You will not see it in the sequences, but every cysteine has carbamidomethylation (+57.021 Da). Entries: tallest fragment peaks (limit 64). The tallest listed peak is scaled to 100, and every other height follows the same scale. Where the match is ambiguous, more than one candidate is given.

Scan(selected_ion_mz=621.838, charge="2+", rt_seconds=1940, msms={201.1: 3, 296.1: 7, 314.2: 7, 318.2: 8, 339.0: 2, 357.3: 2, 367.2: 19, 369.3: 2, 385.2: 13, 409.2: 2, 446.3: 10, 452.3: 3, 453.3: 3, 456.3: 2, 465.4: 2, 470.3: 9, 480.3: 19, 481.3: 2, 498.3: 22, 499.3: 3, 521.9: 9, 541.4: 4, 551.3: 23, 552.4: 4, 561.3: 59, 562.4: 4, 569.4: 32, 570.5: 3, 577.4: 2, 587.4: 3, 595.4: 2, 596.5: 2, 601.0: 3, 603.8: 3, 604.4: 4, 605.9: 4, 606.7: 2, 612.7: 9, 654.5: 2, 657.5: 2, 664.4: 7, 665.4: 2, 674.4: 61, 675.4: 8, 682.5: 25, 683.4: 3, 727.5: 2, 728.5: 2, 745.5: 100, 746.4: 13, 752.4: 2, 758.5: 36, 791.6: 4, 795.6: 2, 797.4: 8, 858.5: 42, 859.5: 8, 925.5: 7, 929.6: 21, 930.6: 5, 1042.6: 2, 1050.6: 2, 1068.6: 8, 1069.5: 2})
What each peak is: 318.2 (y2), 446.3 (y3), 561.3 (y4), 674.4 (y5), 745.5 (y6), 858.5 (y7), 929.6 (y8), 1042.6 (y9), 521.9 (y9^2+), 201.1 (b2), 314.2 (b3), 385.2 (b4), 498.3 (b5), 569.4 (b6), 682.5 (b7), 797.4 (b8), 925.5 (b9), 1068.6 (b10), 727.5 (y6-H2O), 728.5 (y6-NH3), 296.1 (b3-H2O), 367.2 (b4-H2O), 480.3 (b5-H2O), 551.3 (b6-H2O), 664.4 (b7-H2O), 1050.6 (b10-H2O), 357.3 (a4), 470.3 (a5), 541.4 (a6), 654.5 (a7), 612.7 (precursor-H2O^2+), 499.3 (b5 iso1), 552.4 (b6-H2O iso1), 562.4 (y4 iso1), 570.5 (b6 iso1), 665.4 (b7-H2O iso1), 675.4 (y5 iso1), 683.4 (b7 iso1), 746.4 (y6 iso1), 859.5 (y7 iso1), 930.6 (y8 iso1), 1069.5 (b10 iso1)
Call: EALALALDQE[+14.0157]R (90%)
Mods: methylation on E10
Elemental formula: C53H91N15O19
Calculated monoisotopic mass: 1241.6616 Da
Intensity explained: 87%
Bond coverage: 9 of 10
Protein: Bacterioferritin BfrB (bfrB, P9WNE5)
Location: 90-100
Protein's organism: Mycobacterium tuberculosis
Neutral mass: 1241.661 Da

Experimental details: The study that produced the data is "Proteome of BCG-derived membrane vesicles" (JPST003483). Source species: Mycobacterium tuberculosis variant bovis BCG. Sample details: strain: BCG; material: membrane vesicles; extract: SDS-PAGE in-gel tryptic digest. Enzyme used for proteolysis: trypsin. Note that the instrument was LTQ Orbitrap Velos Pro. Fragment masses are of low resolution, good to about 0.5 m/z.